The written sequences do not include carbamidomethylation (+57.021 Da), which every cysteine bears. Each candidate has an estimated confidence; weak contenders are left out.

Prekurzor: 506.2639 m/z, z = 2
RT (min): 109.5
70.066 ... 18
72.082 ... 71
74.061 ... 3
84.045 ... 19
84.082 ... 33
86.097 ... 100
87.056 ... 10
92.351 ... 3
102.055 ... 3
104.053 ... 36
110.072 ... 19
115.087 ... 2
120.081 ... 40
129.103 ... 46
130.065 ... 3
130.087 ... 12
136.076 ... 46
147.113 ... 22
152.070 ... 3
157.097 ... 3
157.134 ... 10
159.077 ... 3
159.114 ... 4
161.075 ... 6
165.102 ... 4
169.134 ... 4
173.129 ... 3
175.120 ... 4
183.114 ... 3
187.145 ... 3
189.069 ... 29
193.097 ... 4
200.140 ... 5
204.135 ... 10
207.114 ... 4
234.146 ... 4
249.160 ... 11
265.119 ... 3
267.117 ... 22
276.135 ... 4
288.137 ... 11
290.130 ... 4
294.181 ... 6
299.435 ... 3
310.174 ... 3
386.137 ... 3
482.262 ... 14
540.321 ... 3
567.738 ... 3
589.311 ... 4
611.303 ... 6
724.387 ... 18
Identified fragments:
72.082  imm. V
74.061  imm. T
84.045  imm. E-H2O
84.082  imm. K-NH3
86.097  imm. L/I
102.055  imm. E
104.053  imm. M
120.081  imm. F
129.103  y1-H2O
130.087  y1-NH3
147.113  y1
157.097  int GV
161.075  a2
189.069  b2
288.137  b3
294.181  y2
482.262  y4
611.303  y5
724.387  y6
Best hit: MGVLETSFK
Probability: 99%
Modifications: none | Formula: C45H74N10O14S | Theoretical neutral mass: 1010.5107 Da | Cleavages seen: 6 of 8 | Protein: Ketol-acid reductoisomerase (NADP(+)) (ilvC, O25097) | Protein positions: 179-187 | Protein's organism: Helicobacter pylori | Measured neutral mass: 1010.513 Da

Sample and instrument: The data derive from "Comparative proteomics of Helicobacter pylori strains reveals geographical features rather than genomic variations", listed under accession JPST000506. The sample was digested using trypsin.